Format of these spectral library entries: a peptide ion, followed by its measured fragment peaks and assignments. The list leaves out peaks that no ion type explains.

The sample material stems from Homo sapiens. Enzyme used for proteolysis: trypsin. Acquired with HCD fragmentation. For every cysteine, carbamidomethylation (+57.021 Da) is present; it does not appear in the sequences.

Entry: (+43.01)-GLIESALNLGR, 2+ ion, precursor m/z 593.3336
158.092 23 y(1)-NH3
175.119 100 y(1)
186.123 95 a(2)
199.180 44 int LI-CO
200.139 51 int LN-CO
214.118 503 b(2)
215.139 84 int IE-CO
227.176 38 int LI
228.134 47 int LN
232.142 68 y(2)
243.134 91 int IE
299.207 94 a(3)
327.202 252 b(3)
328.198 24 y(3)-NH3
345.224 39 y(3)
456.245 58 b(4)
459.266 148 y(4)
543.315 57 y(10)++
572.351 202 y(5)
596.306 44 b(6)-H2O
643.388 174 y(6)
712.411 41 y(7)-H2O
730.421 662 y(7)
841.449 135 b(8)
859.463 999 y(8)
972.547 186 y(9)
How sure: confident, 99%